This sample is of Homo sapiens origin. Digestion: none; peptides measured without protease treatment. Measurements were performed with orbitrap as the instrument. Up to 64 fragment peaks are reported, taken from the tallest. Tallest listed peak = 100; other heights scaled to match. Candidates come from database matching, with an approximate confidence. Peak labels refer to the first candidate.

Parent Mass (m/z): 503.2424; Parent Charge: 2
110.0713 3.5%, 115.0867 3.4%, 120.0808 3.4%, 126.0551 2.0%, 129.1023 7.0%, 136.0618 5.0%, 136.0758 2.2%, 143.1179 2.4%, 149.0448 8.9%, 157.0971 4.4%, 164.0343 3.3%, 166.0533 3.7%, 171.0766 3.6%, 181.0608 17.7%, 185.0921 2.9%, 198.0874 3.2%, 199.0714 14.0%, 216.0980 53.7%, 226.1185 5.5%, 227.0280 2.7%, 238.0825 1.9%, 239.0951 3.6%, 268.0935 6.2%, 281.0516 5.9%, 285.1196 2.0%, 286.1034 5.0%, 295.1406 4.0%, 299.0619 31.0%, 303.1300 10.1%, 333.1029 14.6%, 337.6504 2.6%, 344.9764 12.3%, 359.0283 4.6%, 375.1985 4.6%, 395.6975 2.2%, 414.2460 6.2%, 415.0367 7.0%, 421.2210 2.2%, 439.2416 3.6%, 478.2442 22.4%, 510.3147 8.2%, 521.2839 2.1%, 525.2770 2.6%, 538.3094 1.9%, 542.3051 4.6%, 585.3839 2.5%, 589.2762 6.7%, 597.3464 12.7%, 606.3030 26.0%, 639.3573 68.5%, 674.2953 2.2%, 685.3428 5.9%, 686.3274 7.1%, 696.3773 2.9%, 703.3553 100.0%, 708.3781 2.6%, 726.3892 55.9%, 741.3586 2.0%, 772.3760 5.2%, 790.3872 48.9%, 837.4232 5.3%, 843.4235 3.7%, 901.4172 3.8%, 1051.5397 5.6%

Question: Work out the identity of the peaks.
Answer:
ion	m/z
y1 +M(+15.99)	166.0533
y3 +RV	421.2210
y4 +G	478.2442
y5 +Q	606.3030
y6 +P	703.3553
y7 +S	790.3872
y7^2+	395.6975
b2 +SQ	216.0980
b3 +S	303.1300
b7	741.3586
y4-64	414.2460
y5-64	542.3051
y5-17	589.2762
y5-17^2+	295.1406
y6-64	639.3573
y6-17	686.3274
y7-64	726.3892
y7-18	772.3760
y8-17	901.4172
b2-18	198.0874
b2-17	199.0714
b3-18	285.1196
b3-17	286.1034
int SP-28	157.0971
int SP	185.0921
int PQ	226.1185
int PQGR	439.2416
int PQGRV	538.3094

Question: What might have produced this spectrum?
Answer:
1) SQSPQGRVM(+15.99) [high, 99%]

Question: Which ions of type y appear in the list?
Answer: y1, y3, y4, y5, y6 and y7.

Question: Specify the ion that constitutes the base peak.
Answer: What appears at m/z 703.3553 is y6, namely the last 6 residues (PQGRVM), charge 1+.

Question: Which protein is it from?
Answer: Poly(rC)-binding protein 1 (PCBP1, Q15365), residues 171 to 179.